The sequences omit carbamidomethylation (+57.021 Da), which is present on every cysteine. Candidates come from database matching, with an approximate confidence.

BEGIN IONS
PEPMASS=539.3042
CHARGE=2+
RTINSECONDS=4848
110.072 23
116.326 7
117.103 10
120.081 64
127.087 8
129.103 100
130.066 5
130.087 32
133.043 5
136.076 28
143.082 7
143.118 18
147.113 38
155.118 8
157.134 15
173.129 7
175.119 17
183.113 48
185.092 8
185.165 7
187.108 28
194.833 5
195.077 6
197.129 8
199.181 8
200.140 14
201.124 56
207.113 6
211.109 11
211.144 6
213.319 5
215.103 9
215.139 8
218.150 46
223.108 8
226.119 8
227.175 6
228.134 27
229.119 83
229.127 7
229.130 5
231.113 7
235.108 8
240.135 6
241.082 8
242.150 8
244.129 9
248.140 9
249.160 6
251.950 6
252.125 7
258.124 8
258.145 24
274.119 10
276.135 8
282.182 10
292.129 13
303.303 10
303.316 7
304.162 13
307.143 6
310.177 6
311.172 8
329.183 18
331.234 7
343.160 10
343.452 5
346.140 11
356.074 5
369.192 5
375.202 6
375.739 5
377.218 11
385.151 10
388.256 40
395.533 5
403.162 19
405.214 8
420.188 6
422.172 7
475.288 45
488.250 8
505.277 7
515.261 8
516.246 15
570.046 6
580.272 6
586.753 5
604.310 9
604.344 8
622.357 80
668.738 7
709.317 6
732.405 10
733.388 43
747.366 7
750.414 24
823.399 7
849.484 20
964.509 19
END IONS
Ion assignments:
y_1+ +K: 147.113
y_2+ +A: 218.150
y_3+ +L: 331.234
y_4+ +G: 388.256
y_5+ +S: 475.288
y_6+ +F: 622.357
y_7+ +Q: 750.414
y_8+ +V: 849.484
y_9+ +D: 964.509
b_2+ +LD: 229.119
b_7+: 747.366
y_1-H2O+: 129.103
y_1-NH3+: 130.087
y_2-H2O+: 200.140
y_6-H2O+: 604.344
y_7-H2O+: 732.405
y_7-NH3+: 733.388
b_2-H2O+: 211.109
b_3-H2O+: 310.177
a_2+: 201.124
int(DV-CO): 187.108
int(FS-CO): 207.113
int(DV): 215.103
int(VQ): 228.134
int(FS): 235.108
int(SGL-H2O): 240.135
int(GLA): 242.150
int(QF-CO): 248.140
int(SGL): 258.145
int(FSG-H2O): 274.119
int(QF): 276.135
int(FSG): 292.129
int(SGLA): 329.183
int(DVQ): 343.160
int(VQF): 375.202
int(FSGL): 405.214
int(QFSG): 420.188
imm F: 120.081
Best match: LDVQFSGLAK
ID confidence: very high
Mods: none | Theoretical neutral mass: 1076.5866 Da | Precursor mass error: +6.7 ppm | Intensity explained: 63% | Measured neutral mass: 1076.594 Da

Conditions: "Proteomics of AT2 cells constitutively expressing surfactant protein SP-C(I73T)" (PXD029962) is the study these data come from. The sample was sourced from Mus musculus. Conditions of this sample: strain: C57BL/6J; material: isolated lung alveolar type 2 cells; genotype: Sftpc I73T knock-in with Emc3 deletion in AT2 cells (I73T/CreERT;Emc3 flox/flox). Proteins were digested with trypsin. Data were collected with HCD fragmentation on Q Exactive HF.